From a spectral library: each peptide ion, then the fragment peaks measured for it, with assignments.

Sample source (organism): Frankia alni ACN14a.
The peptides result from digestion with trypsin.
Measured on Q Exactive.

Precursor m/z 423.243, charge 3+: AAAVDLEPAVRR
(101.0714 26);(102.0555 220) imm E;(110.0718 27);(112.0868 53) imm R-NH3;(115.0869 644) a2
(120.0805 60);(129.0658 89);(129.1026 335);(130.0497 25);(130.0652 216)
(131.0728 65);(136.0757 136);(141.0658 29);(143.0816 658) b2;(143.1179 297)
(147.1125 24);(158.0917 24) y1-NH3;(159.0766 136);(159.1129 150);(169.0969 119)
(170.0604 53);(171.0673 30);(171.1132 118);(175.1027 24);(175.1191 538) y1
(183.1124 88);(185.1648 116);(187.0707 57);(187.1078 140);(197.1286 161)
(198.1241 69);(199.1069 54);(200.1386 58);(201.1236 154);(213.1603 24)
(214.1186 226) b3;(215.1016 29);(215.1399 121);(215.8441 30);(225.1220 29)
(226.0951 24);(226.1187 473);(228.1347 128);(229.1176 73);(230.1496 67)
(243.1332 54);(246.1562 107);(252.1328 26);(262.1499 27);(268.1649 54) internal PAV
(282.1814 26);(286.1396 114) internal AVD;(288.2018 114);(291.1785 23) y5-NH3++;(297.1553 179)
(299.6929 559) y5++;(302.1459 31);(315.1654 53);(319.1722 313);(350.6036 103)
(355.2072 27) y6-H2O++;(359.2391 130);(364.2125 55) y6++;(368.2308 23);(385.2182 67)
(396.2242 32);(402.2462 362);(406.2079 24);(413.2130 54);(414.2340 67)
(415.2296 25);(420.7557 483) y7++;(430.2788 62);(432.2567 591);(469.7590 25) y8-NH3++
(476.2533 25);(478.2697 739) y8++;(488.2803 64);(498.3066 28);(515.3307 277)
(522.2585 26);(527.8033 428) y9++;(531.3248 319);(540.3232 64);(546.2939 25)
(563.3220 669) y10++;(581.3533 134) y5-NH3;(598.3793 201) y5;(598.8435 160) y11++;(601.3568 25)
(602.3242 80);(603.3198 25);(618.3571 1000);(632.2983 114);(644.3723 32)
(679.3958 46);(717.4246 57);(745.3954 58);(774.4423 81);(779.4687 24)
Posterior probability: 99%

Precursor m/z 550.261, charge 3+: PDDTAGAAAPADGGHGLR
(115.0866 16) internal AA-CO;(129.0656 28) internal AG;(141.1024 193) internal AP-CO;(143.0816 18) internal AA;(155.0815 21) internal TA-H2O
(169.0972 133) internal AP;(173.0925 19) internal TA;(175.1193 96) y1;(185.0919 95) a2;(200.1031 184) internal AGA
(213.0871 159) b2;(215.3367 46);(218.1500 13);(226.1199 33);(230.1140 19) internal TAG
(239.0950 13);(240.1351 15) internal AAP;(241.6454 45) y4++;(243.1463 63);(256.1311 16)
(270.1078 34);(271.1413 78) internal AGAA;(284.1242 129) internal PAD;(288.1224 11);(288.2032 20) y2
(297.1555 44);(298.6666 93) y6++;(301.1515 17) internal TAGA;(314.0962 14) internal DDT-H2O;(314.1819 20)
(314.6322 74);(328.1143 294) b3;(332.1092 18) internal DDT;(341.1469 16) internal PADG;(342.1792 20)
(345.1396 35) internal DTAG;(345.2245 85) y3;(350.1505 54);(354.1769 21);(356.1774 82) y7++
(356.6839 14);(372.1896 18);(385.1356 47);(386.1709 12);(391.6982 72) y8++
(398.1638 16) internal PADGG;(399.1519 36);(401.1646 15) a4;(411.1498 101) b4-H2O;(416.1771 34)
(425.2156 36);(428.1759 21);(429.1632 102) b4;(431.2217 93) y9-H2O++;(440.2251 804) y9++
(456.1766 22);(464.1755 15);(469.2065 16);(472.2061 33) a5;(475.7437 74) y10++
(482.2010 62);(482.2822 61) y4;(487.2145 16);(500.1969 69) b5;(509.2008 15)
(511.2637 13) y11++;(513.1940 16);(535.2239 13) internal PADGGH;(539.2108 50) b6-H2O;(539.3049 55) y5
(557.2222 121) b6;(579.3027 14) y6-NH3;(583.2390 11);(592.2375 35);(596.3269 469) y6
(597.3380 88);(600.2617 54) a7;(602.2396 13);(610.2440 136) b7-H2O;(628.2587 235) b7
(654.2747 12);(663.2753 16);(671.3004 75) a8;(681.2845 131) b16++;(694.3251 15) y7-NH3
(699.2935 169) b8;(705.3328 36);(711.3529 462) y7;(752.3240 48) b9-H2O;(765.3668 16) y8-NH3
(770.3271 80) b9;(782.3899 409) y8;(792.3691 20);(861.4306 50) y9-H2O;(862.4262 52) y9-H2O isotope
(879.4440 1000) y9;(880.6352 19);(950.4778 127) y10;(1021.5223 77) y11;(1149.5697 20) y13
Posterior probability: 99%

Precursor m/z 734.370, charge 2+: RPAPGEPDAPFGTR
(110.0717 492);(112.0869 54) imm R-NH3;(129.1022 41);(136.0753 32);(157.1082 146) y1-H2O
(158.0922 41) y1-NH3;(167.6266 31);(173.0934 34);(175.1191 355) y1;(183.6518 34)
(200.1387 163);(209.1402 249);(215.5193 142);(237.1349 327) b2-NH3;(251.1501 36)
(254.1617 34) b2;(255.1461 31);(316.1580 32) y3-NH3;(329.1930 156);(347.1802 214)
(348.1714 33);(365.1936 559);(458.2390 55);(464.2610 162);(482.2364 42)
(551.2930 36);(560.2829 34) y5-NH3;(577.3196 41) y5;(608.3128 148) b6;(620.3034 292)
(620.8060 296);(621.2988 39);(632.3558 34);(648.3477 674) y6;(688.3228 56)
(690.3353 34);(697.4350 56);(703.8447 37);(704.8453 109);(705.3485 125)
(707.8173 38);(716.3644 124);(717.3547 124);(725.3647 292) parent-H2O++;(725.8607 507) parent-NH3++
(730.4251 52);(803.3710 44) b8-NH3;(817.3650 123);(819.3853 34);(820.3942 500) b8
(860.4217 131) y8;(891.4371 39) b9;(916.4417 145);(1003.4679 1000);(1102.5374 522)
(1143.5365 39) y11;(1239.6067 42);(1311.6306 112) y13
Posterior probability: 95%